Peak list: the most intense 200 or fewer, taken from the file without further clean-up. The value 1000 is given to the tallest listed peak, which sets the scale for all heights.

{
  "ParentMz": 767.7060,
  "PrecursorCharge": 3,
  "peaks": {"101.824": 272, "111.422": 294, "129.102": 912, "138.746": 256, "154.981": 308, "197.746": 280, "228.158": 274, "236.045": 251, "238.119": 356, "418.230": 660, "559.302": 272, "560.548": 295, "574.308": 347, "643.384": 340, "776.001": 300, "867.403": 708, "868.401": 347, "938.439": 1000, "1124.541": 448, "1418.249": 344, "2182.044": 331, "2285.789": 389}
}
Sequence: no peptide assigned

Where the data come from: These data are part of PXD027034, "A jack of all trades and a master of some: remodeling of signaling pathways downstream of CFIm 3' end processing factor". Source organism: Homo sapiens. Recorded for this sample: material: cultured cells (cell line). Source instrument: Q Exactive HF.